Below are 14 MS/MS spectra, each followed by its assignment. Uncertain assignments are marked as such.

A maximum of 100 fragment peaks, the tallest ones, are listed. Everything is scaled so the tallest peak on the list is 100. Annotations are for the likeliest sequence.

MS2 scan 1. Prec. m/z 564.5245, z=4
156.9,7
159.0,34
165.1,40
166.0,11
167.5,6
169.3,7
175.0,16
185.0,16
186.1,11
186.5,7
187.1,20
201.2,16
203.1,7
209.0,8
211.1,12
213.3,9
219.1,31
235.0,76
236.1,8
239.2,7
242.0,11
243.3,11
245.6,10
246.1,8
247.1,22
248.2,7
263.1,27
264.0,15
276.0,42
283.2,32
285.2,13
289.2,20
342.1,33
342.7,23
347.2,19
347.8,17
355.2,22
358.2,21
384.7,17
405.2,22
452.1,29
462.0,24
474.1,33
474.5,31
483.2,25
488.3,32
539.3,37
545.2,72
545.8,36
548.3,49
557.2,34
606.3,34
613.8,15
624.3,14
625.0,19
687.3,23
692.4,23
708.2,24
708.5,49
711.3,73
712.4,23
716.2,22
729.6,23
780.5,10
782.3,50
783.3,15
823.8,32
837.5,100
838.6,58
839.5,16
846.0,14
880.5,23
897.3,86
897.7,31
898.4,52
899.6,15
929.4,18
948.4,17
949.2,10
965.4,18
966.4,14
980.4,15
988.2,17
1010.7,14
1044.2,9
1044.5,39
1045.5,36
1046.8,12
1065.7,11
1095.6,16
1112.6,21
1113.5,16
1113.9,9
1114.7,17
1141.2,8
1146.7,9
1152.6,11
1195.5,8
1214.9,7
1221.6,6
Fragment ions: a2 at 235.0; y2 or b2-NH3 at 246.1; b2 at 263.1; y4 at 488.3; y5 at 545.2; b4 at 548.3; y9²⁺ at 557.2; y10²⁺ at 606.3; y6 at 708.5; b5 at 711.3; b5 M+1 at 712.4; b6 at 782.3; b6 M+1 at 783.3; y7 at 837.5; y7 M+1 at 838.6; b7 at 897.3; y8 at 965.4; y8 M+1 at 966.4; b8 at 1044.5; y9-NH3 at 1095.6; y9 at 1112.6; y9 M+1 at 1113.5
Proposed sequence: DFREYADFVFQEYGGK[+57.0215]VK
Chance of being right: 55%
Next best: DFREYADFVFQEYGGKVK[+57.0215] 15%; another sequence or form 30%
Same sequence; the site is what is uncertain.

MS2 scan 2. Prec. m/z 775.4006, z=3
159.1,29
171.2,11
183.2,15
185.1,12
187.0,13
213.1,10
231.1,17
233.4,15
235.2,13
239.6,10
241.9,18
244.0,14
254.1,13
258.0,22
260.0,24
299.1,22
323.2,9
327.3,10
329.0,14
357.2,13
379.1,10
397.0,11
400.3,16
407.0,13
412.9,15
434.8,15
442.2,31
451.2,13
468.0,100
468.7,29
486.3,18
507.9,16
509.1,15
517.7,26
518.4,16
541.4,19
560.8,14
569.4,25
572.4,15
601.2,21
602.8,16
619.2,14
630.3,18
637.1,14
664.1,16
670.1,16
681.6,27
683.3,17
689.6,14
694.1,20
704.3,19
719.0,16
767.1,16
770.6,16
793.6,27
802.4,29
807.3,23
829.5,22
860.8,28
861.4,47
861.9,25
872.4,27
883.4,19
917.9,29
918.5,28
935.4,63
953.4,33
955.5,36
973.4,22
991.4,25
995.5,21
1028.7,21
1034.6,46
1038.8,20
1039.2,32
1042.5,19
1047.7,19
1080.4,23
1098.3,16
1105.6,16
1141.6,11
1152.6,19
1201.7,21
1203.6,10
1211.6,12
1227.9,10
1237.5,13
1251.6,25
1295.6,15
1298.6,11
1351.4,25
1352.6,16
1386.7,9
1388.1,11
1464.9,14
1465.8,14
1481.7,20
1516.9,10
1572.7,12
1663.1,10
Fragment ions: b1 at 171.2; y2-H2O at 213.1; y2 at 231.1; b2 at 299.1; b3 at 400.3; b7²⁺ at 468.0; b8²⁺ at 517.7; b6 at 807.3; b14²⁺ at 861.4; b15²⁺ at 917.9; b7 at 935.4; b16²⁺ at 953.4; y9-H2O at 955.5; y9 at 973.4; b8 at 1034.6; b18²⁺ at 1047.7; y11 at 1203.6; b11 at 1351.4; b11 M+1 at 1352.6
Proposed sequence: [+57.0215]-LKTDYEQVSDDIKELATSVI
Chance of being right: 50%
Next best: LK[+57.0215]TDYEQVSDDIKELATSVI 20%; another sequence or form 30%
Same sequence; the site is what is uncertain.

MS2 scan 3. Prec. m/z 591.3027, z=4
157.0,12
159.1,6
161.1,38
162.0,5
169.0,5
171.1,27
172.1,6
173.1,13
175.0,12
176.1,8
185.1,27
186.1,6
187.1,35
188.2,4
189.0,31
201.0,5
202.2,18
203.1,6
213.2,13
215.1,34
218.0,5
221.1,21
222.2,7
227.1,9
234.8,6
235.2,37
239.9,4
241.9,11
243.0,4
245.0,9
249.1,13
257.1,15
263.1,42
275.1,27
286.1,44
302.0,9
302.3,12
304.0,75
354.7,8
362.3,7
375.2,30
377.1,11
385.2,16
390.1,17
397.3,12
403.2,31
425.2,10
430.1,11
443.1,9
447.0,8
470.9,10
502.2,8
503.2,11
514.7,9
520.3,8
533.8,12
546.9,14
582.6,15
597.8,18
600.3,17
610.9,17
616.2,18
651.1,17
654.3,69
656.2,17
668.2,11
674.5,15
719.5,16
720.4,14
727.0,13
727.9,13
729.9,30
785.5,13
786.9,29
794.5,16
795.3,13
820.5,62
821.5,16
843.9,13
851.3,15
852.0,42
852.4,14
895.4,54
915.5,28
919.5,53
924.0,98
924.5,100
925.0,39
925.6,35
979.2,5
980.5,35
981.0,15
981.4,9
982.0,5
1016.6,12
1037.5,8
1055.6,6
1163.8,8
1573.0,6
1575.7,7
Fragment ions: none made
Proposed sequence: no reliable match

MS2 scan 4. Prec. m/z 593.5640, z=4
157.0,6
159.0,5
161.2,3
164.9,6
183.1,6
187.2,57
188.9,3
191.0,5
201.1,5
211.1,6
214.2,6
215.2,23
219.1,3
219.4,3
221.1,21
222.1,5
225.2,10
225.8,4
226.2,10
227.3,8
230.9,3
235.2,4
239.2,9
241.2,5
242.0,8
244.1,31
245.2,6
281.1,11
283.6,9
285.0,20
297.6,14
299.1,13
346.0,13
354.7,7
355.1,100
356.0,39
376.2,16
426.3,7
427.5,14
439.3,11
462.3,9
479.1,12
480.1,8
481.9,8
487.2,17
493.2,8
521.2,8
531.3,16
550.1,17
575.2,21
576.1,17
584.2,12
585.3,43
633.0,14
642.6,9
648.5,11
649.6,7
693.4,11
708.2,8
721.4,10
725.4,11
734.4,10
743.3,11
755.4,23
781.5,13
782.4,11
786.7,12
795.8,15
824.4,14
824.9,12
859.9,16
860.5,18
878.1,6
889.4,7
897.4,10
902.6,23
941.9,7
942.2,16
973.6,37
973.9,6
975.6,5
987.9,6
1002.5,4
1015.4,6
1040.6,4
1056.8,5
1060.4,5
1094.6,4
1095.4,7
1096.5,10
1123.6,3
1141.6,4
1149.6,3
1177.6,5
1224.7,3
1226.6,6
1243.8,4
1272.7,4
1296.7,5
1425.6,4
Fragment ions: a2 at 225.2; b2-H2O at 235.2; y2 at 244.1; b5²⁺ at 297.6; b4-H2O at 439.3; b15³⁺ at 531.3; b16³⁺ at 550.1; y7 at 781.5; b15²⁺ at 795.8; b16²⁺ at 824.4; b17²⁺ at 859.9; y17²⁺ at 889.4; b10 at 1040.6; y10 at 1095.4; b11 at 1177.6
Proposed sequence: [+26.0157]-IIGFHGFAGNHVNSIGAYFVPK
Chance of being right: 75%
Next best: another sequence or form 25%

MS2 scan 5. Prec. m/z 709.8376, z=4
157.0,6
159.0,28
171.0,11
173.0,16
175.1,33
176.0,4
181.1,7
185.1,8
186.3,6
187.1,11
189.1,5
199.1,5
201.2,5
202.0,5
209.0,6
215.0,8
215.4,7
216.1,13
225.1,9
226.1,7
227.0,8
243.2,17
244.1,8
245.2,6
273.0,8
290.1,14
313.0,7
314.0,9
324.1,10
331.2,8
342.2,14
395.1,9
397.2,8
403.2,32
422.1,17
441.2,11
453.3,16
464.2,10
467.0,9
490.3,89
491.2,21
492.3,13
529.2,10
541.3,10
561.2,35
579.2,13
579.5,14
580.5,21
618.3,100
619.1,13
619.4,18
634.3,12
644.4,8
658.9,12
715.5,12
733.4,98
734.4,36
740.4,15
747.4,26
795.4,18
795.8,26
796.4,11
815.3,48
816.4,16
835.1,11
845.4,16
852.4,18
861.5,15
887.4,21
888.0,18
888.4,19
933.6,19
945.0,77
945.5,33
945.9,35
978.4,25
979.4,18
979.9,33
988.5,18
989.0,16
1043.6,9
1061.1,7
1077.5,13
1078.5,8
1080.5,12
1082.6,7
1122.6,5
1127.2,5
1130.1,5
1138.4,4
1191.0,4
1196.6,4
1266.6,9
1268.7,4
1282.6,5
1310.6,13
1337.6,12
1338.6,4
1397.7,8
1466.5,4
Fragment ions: none made
Proposed sequence: unassigned

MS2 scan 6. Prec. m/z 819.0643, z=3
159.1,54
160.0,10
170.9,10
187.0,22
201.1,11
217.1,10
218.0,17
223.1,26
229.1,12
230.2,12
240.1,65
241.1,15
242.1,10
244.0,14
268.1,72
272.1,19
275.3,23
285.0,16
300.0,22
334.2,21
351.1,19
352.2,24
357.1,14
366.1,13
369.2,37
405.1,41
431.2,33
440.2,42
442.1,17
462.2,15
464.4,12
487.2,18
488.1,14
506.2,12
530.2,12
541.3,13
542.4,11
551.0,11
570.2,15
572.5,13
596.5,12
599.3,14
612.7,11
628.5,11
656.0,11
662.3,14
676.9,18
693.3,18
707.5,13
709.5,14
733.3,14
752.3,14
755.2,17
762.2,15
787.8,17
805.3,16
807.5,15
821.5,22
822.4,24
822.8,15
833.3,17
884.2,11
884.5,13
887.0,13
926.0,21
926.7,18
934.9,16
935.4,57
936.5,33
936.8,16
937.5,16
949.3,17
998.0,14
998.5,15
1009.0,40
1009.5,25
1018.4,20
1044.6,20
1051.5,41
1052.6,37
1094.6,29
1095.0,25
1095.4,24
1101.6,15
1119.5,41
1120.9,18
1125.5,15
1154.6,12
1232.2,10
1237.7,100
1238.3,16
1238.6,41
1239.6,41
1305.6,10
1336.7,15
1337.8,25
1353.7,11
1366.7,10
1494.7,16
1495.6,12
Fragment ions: imm. W at 159.1; a2 at 240.1; b2 at 268.1; y2 at 275.3; b3-H2O at 351.1; b3-NH3 at 352.2; b3 at 369.2; y4 at 431.2; b4 at 440.2; y5 at 530.2; b5-NH3 at 570.2; y6 at 693.3; y15²⁺ at 805.3; y8 at 821.5; y18²⁺ at 934.9; y9 at 936.5; b10 at 1018.4; y10 at 1051.5; y21²⁺ at 1094.6; b11 at 1119.5; y11 at 1237.7; y12 at 1336.7; y14 at 1494.7; y14 M+1 at 1495.6
Proposed sequence: [+26.0157]-QLTAFGSDDGTVWDDGAYVGVKK
Chance of being right: 90%
Next best: -
Bonds covered: 16 of 22
Taxon: Arabidopsis thaliana

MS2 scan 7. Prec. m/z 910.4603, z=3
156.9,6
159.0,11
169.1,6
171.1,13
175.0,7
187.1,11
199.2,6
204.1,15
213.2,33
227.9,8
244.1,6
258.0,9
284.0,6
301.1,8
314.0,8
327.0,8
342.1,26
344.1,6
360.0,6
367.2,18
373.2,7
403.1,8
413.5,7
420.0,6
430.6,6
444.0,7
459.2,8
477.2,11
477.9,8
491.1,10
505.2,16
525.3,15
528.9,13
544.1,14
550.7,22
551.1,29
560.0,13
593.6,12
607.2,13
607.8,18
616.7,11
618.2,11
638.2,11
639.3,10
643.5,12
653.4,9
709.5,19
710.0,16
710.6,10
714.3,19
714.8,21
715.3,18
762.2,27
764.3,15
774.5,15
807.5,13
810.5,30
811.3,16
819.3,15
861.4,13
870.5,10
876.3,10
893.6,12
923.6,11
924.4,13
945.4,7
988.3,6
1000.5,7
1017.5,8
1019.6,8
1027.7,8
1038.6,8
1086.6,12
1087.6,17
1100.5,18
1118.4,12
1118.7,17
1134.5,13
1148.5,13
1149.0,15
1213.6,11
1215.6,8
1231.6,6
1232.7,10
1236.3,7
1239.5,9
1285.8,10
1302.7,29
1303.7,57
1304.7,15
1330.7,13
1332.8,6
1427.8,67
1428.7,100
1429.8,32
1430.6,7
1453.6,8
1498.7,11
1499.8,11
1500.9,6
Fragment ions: y2-NH3 at 187.1; y2 at 204.1; b3 at 244.1; b4 at 301.1; y3 at 367.2; y5 at 525.3; y10²⁺ at 544.1; b11²⁺ at 560.0; b12²⁺ at 616.7; b7-NH3 at 653.4; y7 at 709.5; y8 at 810.5; b9 at 870.5; y9 at 923.6; b10-NH3 at 1000.5; b10 at 1017.5; y10 at 1086.6; b11 at 1118.7; y11 at 1215.6; b12 at 1231.6; b13 at 1302.7; y12 at 1330.7; y13 at 1427.8; y14 at 1498.7; y14 M+1 at 1499.8
Proposed sequence: GSVGPK[+57.0215]SAEFTLAPDEYITALSAYGK
Chance of being right: 60%
Next best: GSVGPKSAE[+57.0215]FTLAPDEYITALSAYGK 10%; another sequence or form 30%
Same sequence; the site is what is uncertain.

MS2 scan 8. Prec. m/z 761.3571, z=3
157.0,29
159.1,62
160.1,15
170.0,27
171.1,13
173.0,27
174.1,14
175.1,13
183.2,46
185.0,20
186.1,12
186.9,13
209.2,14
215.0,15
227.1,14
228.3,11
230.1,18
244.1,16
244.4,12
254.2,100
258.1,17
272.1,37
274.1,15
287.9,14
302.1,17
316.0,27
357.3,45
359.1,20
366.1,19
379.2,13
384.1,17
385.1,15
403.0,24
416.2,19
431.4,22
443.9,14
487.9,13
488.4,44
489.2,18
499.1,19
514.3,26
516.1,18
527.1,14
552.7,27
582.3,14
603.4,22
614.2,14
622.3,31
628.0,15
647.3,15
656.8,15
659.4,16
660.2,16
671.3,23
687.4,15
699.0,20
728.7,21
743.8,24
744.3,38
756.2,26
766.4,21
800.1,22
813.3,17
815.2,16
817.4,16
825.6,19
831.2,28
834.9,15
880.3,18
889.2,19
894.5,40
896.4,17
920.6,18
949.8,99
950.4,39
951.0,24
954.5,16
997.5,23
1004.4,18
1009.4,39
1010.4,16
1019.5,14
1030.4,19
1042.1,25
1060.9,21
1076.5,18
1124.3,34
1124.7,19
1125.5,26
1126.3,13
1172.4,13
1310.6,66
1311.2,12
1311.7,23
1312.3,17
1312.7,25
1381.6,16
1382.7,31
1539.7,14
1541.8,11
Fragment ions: none made
Proposed sequence: unidentified

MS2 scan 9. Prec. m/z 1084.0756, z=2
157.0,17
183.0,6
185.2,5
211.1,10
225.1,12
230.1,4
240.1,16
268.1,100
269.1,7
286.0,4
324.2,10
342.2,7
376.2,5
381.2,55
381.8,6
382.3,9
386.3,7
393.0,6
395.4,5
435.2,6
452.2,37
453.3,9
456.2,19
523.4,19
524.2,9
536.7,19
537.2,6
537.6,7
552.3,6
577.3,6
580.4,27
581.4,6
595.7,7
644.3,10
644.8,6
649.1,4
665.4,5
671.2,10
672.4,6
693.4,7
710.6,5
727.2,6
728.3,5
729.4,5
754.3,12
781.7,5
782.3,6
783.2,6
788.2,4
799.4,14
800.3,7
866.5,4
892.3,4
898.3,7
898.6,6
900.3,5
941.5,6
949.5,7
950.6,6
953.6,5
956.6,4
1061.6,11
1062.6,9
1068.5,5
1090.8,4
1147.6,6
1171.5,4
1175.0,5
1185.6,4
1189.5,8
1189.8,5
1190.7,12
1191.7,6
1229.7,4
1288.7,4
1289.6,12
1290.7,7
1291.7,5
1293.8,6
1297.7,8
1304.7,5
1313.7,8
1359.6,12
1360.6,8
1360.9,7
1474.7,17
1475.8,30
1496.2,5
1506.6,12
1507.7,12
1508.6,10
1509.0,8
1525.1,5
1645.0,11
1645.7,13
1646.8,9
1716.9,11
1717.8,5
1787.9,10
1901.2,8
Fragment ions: a2 at 240.1; b2 at 268.1; b3 at 381.2; b4-NH3 at 435.2; b4 at 452.2; b4 M+1 at 453.3; b5 at 523.4; y4 at 524.2; a6 at 552.3; b6 at 580.4; b6 M+1 at 581.4; a7 at 665.4; y5 at 671.2; y5 M+1 at 672.4; b7 at 693.4; y6-NH3 at 782.3; y6 at 799.4; y6 M+1 at 800.3; y8 at 1061.6; y8 M+1 at 1062.6; y9-H2O at 1171.5; y11 at 1359.6; y11 M+1 at 1360.6; y12 at 1474.7; y14 at 1645.0
Proposed sequence: [+26.0157]-IQLAAGIDGIQYVQFDYVK
Chance of being right: 90%
Next best: -
Bonds covered: 11 of 18

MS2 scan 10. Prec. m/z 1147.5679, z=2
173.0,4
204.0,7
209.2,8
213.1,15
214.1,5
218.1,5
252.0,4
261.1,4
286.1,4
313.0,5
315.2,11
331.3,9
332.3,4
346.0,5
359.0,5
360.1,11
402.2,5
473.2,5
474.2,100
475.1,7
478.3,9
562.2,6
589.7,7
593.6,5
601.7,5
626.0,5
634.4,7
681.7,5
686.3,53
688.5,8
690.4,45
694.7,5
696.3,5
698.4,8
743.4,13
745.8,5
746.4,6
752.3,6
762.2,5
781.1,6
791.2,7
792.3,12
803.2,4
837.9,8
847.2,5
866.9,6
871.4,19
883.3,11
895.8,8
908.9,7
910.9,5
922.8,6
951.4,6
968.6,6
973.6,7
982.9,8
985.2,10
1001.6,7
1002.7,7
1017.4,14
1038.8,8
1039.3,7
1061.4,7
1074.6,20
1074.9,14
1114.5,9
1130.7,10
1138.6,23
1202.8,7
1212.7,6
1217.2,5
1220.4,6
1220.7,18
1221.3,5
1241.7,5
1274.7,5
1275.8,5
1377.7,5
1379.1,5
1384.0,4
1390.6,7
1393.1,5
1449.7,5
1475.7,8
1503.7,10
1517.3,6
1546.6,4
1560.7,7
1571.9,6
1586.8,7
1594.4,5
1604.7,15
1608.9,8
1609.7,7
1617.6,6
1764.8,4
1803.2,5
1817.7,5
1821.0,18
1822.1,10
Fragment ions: y2 at 218.1; y3 at 331.3; b3 at 359.0; b4 at 474.2; b4 M+1 at 475.1; y4 at 478.3; b6 at 686.3; y6 at 690.4; b7 at 743.4; b8 at 871.4; y18²⁺ at 968.6; y10 at 1074.6; precursor-H2O²⁺ at 1138.6; b11 at 1220.7; b13 at 1390.6; a14 at 1475.7; b14 at 1503.7; b15-H2O at 1586.8; b15 at 1604.7; y15 at 1608.9; y15 M+1 at 1609.7; y17 at 1821.0; y17 M+1 at 1822.1
Proposed sequence: SRDDPN[+0.9840]GKFSDGLITPDFLAK
Chance of being right: 98%
Next best: -
Bonds covered: 12 of 20

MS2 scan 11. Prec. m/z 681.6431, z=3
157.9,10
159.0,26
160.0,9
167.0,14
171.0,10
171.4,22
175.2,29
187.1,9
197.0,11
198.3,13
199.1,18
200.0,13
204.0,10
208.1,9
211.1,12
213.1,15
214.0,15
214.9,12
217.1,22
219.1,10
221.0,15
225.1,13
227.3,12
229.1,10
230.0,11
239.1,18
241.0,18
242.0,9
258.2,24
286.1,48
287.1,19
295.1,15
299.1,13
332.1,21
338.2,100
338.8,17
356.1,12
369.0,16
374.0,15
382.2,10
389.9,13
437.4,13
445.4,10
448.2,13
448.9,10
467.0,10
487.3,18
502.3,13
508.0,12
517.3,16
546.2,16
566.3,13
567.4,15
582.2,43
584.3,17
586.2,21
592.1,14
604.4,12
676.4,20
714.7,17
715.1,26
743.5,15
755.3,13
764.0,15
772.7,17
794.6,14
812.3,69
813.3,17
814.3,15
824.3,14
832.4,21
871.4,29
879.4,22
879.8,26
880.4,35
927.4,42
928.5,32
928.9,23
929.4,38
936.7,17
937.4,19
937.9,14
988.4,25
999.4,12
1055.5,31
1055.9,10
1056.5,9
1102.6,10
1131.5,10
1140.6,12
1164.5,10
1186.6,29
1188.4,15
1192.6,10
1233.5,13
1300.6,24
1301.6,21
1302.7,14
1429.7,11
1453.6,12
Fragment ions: b1 at 171.0; y1 at 175.2; y3²⁺ at 227.3; a2 at 258.2; b2 at 286.1; y2 at 338.2; b4 at 502.3; y4 at 582.2; y11²⁺ at 714.7; b6 at 743.5; y6 at 812.3; y6 M+1 at 813.3; y14²⁺ at 879.8; y7 at 927.4; b8 at 988.4; y8 at 1055.5
Proposed sequence: [+57.0215]-LDSELKNMQDMVEDYR
Chance of being right: 85%
Next best: another sequence or form 15%
Bonds covered: 12 of 15
Taxon: Homo sapiens

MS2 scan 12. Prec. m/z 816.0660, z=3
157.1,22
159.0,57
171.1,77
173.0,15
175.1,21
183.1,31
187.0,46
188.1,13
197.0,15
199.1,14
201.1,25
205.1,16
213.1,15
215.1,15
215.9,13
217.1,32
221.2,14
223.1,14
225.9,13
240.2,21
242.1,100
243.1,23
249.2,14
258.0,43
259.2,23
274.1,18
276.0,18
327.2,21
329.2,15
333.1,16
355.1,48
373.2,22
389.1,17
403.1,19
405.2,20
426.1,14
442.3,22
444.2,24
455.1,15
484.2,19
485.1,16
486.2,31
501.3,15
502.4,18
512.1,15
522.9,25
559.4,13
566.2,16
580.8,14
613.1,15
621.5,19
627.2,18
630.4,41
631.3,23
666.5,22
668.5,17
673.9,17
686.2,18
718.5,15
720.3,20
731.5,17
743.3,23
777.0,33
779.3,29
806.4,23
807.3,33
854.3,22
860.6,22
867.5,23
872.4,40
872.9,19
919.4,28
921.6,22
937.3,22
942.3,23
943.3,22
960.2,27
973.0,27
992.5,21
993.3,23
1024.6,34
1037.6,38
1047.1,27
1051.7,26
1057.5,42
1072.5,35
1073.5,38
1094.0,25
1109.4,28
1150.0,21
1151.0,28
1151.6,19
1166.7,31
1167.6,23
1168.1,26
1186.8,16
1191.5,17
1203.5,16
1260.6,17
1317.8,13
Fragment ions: b2 at 171.1; b3 at 242.1; y2 at 276.0; a4 at 327.2; y3 at 333.1; b4 at 355.1; b5 at 486.2; y10²⁺ at 566.2; b8 at 872.4; b18²⁺ at 992.5; b19²⁺ at 1057.5; b10 at 1072.5; b21²⁺ at 1150.0; y21²⁺ at 1166.7
Proposed sequence: IGALMEEKAEIENQIKDAEGEQ selected as M+1
Chance of being right: 98%
Next best: -
Bonds covered: 12 of 21

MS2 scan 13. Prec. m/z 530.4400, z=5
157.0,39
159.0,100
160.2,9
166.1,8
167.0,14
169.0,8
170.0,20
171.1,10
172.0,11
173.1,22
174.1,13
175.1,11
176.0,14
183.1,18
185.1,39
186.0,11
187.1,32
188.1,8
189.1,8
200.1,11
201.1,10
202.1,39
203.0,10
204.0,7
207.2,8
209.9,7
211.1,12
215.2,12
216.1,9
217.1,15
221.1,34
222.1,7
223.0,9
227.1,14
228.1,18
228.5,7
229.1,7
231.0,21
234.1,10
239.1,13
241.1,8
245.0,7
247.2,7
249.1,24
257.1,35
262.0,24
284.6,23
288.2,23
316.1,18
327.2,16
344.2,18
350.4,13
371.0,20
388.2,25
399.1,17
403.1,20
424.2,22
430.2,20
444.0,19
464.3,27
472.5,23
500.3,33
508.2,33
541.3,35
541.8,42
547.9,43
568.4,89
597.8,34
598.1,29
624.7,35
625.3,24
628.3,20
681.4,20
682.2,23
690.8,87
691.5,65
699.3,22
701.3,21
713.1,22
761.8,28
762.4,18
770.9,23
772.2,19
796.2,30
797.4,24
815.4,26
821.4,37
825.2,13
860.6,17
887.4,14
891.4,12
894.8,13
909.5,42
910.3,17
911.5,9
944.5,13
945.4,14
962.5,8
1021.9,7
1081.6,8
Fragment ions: imm. W at 159.0; b2-NH3 at 185.1; b2 at 202.1; y2-H2O at 239.1; y2 at 257.1; b3 at 388.2; y4 at 508.2; y9²⁺ at 541.3; y14³⁺ at 547.9; y10²⁺ at 597.8; b6-NH3 or y5-NH3 at 628.3; y12²⁺ at 690.8; y13²⁺ at 770.9; y7 at 815.4; y14²⁺ at 821.4; y15²⁺ at 894.8; y8 at 944.5; y18-H2O²⁺ at 1021.9; y9 at 1081.6
Proposed sequence: SNWEAGNTFTC[+57.0215]SVLHEGLHNHHT
Chance of being right: 99%
Next best: -
Bonds covered: 12 of 22

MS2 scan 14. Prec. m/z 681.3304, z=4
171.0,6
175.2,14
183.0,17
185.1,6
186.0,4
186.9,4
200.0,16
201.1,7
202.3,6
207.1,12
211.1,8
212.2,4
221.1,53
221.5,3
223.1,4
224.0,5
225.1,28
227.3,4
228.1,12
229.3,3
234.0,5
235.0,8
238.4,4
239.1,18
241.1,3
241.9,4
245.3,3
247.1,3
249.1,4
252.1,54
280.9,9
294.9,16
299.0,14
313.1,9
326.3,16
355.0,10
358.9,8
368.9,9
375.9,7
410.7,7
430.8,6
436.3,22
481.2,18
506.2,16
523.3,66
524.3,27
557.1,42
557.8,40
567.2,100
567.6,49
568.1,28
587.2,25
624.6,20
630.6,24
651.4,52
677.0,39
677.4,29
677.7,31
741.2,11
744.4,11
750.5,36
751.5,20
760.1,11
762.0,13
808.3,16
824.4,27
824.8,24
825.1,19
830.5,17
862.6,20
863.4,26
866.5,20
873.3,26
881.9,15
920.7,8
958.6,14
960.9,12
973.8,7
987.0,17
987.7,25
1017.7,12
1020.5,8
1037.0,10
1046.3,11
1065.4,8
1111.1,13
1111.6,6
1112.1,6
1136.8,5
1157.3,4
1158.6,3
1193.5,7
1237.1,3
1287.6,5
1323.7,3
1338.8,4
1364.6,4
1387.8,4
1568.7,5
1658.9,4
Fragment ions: none made
Proposed sequence: not identified

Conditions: The sample was sourced from Arabidopsis thaliana. Cleaved with trypsin. Spectra were acquired on Orbitrap Fusion. The fragment scans are low resolution (about ±0.5 m/z).